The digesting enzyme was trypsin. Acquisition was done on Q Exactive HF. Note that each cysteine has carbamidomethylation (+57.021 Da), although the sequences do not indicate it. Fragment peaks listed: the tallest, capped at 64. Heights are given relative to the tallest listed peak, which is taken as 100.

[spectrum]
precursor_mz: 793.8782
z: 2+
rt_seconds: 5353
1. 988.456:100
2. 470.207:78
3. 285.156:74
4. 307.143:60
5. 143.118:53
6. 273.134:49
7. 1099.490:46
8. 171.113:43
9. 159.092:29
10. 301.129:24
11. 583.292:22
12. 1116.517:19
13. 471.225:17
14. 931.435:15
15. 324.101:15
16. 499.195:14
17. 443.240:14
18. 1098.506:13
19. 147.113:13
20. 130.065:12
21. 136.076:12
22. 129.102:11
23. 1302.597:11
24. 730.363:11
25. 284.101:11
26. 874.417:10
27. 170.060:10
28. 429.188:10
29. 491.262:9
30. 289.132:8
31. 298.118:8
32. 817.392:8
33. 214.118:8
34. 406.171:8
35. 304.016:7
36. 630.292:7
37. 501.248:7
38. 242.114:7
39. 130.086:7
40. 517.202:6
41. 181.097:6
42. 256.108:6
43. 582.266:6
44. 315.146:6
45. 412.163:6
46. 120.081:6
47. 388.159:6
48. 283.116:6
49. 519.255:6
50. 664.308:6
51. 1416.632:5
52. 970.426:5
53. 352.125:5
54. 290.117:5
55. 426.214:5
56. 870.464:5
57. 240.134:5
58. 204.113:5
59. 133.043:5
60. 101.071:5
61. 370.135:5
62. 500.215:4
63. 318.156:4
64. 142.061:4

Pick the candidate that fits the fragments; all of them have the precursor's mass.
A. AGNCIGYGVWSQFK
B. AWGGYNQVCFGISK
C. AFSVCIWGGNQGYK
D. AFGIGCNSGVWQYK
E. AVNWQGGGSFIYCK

E fits best.

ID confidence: 99%
Peak labels: [(147.113, "y1"), (307.143, "y2"), (470.207, "y3"), (583.292, "y4"), (730.363, "y5"), (817.392, "y6"), (874.417, "y7"), (931.435, "y8"), (988.456, "y9"), (1116.517, "y10"), (1302.597, "y11"), (1416.632, "y12"), (171.113, "b2"), (285.156, "b3"), (129.102, "y1-H2O"), (130.086, "y1-NH3"), (289.132, "y2-H2O"), (290.117, "y2-NH3"), (1098.506, "y10-H2O"), (1099.490, "y10-NH3"), (582.266, "b5-NH3"), (143.118, "a2"), (214.118, "int VN"), (273.134, "int NW-CO"), (301.129, "int NW"), (315.146, "int WQ"), (324.101, "int YC"), (429.188, "int NWQ"), (101.071, "imm(Q)"), (120.081, "imm(F)"), (133.043, "imm(C(cam))"), (136.076, "imm(Y)"), (159.092, "imm(W)")]